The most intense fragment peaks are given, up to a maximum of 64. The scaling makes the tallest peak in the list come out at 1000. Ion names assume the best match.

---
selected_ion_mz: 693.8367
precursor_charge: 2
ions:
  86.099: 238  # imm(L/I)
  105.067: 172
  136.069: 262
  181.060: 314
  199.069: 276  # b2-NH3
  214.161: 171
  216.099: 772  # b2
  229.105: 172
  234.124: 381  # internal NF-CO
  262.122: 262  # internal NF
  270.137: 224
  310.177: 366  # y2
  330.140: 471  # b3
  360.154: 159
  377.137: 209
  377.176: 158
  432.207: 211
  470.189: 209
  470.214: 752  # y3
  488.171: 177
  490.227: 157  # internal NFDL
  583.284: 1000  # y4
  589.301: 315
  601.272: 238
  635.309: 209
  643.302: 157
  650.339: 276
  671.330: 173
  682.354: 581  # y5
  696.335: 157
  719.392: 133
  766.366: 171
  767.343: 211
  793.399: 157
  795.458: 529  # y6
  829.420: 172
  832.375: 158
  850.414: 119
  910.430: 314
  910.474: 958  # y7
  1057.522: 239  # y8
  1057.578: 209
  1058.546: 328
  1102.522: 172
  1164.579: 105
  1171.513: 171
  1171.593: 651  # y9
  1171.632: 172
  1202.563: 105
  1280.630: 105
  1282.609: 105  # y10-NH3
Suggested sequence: SQNFDLVIC[+57.0215]YK (99%)
Modifications: carbamidomethylation on C9 | Formula: C62H95N15O19S | Monoisotopic mass: 1385.6649 Da | Matched intensity: 53% | Cleavages seen: 8 of 10 | Protein match: DNA mismatch repair protein Msh6 (MSH6, P52701) | Order not shown by the fragments: S1-Q2, Y10-K11

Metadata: Material from Homo sapiens was analysed. Sample conditions: strain: induced pluripotent stem cell line 606A1, passage 46; material: cell lysate. Enzymatic digestion was performed using trypsin. The mass spectrometer was TripleTOF 5600.